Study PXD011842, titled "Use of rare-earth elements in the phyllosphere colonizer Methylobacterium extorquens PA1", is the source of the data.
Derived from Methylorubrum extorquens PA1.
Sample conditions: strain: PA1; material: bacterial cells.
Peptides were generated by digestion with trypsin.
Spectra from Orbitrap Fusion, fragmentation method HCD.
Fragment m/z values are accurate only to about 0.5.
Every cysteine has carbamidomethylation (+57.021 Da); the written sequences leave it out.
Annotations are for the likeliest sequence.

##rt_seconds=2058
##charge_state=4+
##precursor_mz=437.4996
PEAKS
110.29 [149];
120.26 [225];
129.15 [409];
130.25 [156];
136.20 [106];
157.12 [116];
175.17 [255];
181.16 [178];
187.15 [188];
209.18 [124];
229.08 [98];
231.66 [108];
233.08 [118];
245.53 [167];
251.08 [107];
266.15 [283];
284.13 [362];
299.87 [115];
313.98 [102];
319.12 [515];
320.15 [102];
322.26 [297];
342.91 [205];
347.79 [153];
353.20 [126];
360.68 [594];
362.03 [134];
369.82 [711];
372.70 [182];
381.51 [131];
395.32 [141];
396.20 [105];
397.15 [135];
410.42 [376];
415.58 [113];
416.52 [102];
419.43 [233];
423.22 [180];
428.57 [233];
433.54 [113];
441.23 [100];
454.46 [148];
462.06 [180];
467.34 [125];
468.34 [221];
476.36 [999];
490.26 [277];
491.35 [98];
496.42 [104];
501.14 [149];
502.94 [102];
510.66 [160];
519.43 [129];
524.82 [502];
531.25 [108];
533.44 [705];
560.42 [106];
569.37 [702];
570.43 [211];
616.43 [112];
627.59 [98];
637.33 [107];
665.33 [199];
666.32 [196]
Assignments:
| m/z | ion |
|---|---|
| 120.26 | Imm-F |
| 129.15 | a1 or y1-H2O |
| 284.13 | y2 |
| 319.12 | b5++ |
| 353.20 | b3 |
| 369.82 | b6++ |
| 397.15 | y3 |
| 410.42 | b7-H2O++ |
| 419.43 | b7++ |
| 468.34 | y4 |
| 476.36 | b8++ |
| 490.26 | b4 |
| 491.35 | b4 M+1 |
| 533.44 | b9++ |
| 569.37 | y5 |
| 570.43 | y5 M+1 |
| 637.33 | b5 |
Proposed peptide: RPVHFTVNNITALHK
Match confidence: almost certain, 99%
Lower-ranked matches: none
Modifications: none | Monoisotopic mass: 1745.9689 Da | Mass error: +0.2 ppm | Organism: Methylorubrum extorquens | Precursor neutral mass: 1745.969 Da | Residues the ladder does not order: R1-V3, H14-K15